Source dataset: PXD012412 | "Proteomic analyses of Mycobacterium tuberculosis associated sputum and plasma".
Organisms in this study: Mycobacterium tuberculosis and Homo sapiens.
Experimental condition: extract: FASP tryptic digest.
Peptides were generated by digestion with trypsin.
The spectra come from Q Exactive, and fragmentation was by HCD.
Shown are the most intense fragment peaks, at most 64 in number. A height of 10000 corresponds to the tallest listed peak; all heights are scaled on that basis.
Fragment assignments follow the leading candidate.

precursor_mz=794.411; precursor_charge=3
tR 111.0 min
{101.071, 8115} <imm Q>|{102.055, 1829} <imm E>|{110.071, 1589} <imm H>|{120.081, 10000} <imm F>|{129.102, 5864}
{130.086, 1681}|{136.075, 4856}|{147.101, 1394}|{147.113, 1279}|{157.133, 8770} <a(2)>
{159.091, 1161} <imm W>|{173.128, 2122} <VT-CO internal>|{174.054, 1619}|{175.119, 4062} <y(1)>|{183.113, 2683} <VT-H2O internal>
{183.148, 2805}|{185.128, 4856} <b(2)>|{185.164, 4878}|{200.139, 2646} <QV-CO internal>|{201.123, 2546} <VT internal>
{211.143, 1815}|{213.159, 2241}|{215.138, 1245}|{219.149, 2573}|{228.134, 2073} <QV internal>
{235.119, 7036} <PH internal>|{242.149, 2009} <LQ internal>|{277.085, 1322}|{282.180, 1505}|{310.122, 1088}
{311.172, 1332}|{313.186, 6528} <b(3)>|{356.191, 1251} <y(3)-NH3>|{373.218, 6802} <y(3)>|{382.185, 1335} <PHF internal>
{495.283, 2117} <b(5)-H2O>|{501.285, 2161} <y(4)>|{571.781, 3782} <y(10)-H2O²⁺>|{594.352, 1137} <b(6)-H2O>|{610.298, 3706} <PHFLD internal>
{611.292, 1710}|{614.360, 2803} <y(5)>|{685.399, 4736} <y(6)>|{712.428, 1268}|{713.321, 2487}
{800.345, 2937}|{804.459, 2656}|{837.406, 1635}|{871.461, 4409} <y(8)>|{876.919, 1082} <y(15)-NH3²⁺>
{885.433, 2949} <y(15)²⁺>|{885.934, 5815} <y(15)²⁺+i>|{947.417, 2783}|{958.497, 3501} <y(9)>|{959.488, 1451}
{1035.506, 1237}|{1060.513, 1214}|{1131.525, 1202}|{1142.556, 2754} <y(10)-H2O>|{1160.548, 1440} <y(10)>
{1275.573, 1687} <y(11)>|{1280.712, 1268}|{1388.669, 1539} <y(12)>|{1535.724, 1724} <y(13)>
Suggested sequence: ALQVTVPHFLDW[Oxidation]SGEALQPTR
Assignment confidence: highly likely
Lower-ranked matches: none close
PTMs: oxidation on W12 | Calculated mass: 2380.2175 Da | Matched intensity: 68% | Backbone bonds with an ion: 14 of 20 | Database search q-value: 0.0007 | Order taken from the database: A1-L2, V4-V6, P7-H8, G14-E15, P19-T20